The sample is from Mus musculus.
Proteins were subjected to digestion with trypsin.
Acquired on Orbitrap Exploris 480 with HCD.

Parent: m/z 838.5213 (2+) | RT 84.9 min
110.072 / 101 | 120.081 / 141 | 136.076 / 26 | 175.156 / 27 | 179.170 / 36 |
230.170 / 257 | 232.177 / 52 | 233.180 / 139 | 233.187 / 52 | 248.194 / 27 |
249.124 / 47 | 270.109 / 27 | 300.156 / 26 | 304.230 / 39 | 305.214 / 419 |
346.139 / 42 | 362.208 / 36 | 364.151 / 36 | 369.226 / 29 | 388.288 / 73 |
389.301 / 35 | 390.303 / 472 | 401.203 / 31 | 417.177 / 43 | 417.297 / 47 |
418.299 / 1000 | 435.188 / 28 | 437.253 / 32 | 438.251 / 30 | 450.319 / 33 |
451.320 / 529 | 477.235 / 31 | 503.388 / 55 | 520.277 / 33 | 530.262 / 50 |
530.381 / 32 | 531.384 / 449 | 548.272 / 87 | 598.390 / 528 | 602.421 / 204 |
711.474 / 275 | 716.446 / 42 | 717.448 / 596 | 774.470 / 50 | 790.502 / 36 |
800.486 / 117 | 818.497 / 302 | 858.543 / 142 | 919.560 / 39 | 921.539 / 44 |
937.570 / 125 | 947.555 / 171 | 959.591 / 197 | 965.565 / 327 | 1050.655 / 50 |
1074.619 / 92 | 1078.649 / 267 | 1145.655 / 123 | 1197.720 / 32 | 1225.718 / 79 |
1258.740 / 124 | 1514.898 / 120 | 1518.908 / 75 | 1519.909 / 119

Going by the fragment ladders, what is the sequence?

Taking the precursor at m/z 838.5213 with its charge of 2+, we get a neutral mass of 1675.028 Da.

We read the y series from the C-terminus, starting from water plus a proton (19.018):
y1 451.320: +432.302 = K(+304.21)
y2 598.390: +147.070 = F
y3 711.474: +113.084 = L/I
y4 858.543: +147.069 = F
y5 959.591: +101.048 = T
y6 1074.619: +115.028 = D
y7 1145.655: +71.036 = A
y8 1258.740: +113.085 = L/I
From the last y ion to the whole peptide (MH+): 417.30 = L/I with the terminal +304.21

b-ion ladder, read starting at the N-terminus, from a single proton (1.007):
b1 418.299: +417.292 = L/I with the terminal +304.21
b2 531.384: +113.085 = L/I
b3 602.421: +71.037 = A
b4 717.448: +115.027 = D
b5 818.497: +101.049 = T
b6 965.565: +147.068 = F
b7 1078.649: +113.084 = L/I
b8 1225.718: +147.069 = F
Step from the final b ion to the whole peptide (MH+ - H2O): 432.31 = K(+304.21)

The matching peptide is (tmtpro)-IIADTFLFK(tmtpro); 1675.021 Da is its calculated mass. Note that the steps do not separate L from I.

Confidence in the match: high, 99%
Assigned peaks:
451.320  y1 +K(tmtpro)
598.390  y2 +F
711.474  y3 +L
858.543  y4 +F
959.591  y5 +T
1074.619  y6 +D
1145.655  y7 +A
1258.740  y8 +I
418.299  b1 +(tmtpro)-I
531.384  b2 +I
602.421  b3 +A
717.448  b4 +D
818.497  b5 +T
965.565  b6 +F
1078.649  b7 +L
1225.718  b8 +F
800.486  b5-H2O
947.555  b6-H2O
390.303  a1
503.388  a2
790.502  a5
937.570  a6
1050.655  a7
1197.720  a8
249.124  int TF
300.156  int IAD
346.139  int DTF-H2O
362.208  int TFL
364.151  int DTF
401.203  int IADT
435.188  int ADTF
477.235  int DTFL
120.081  imm. F
305.214  intact tag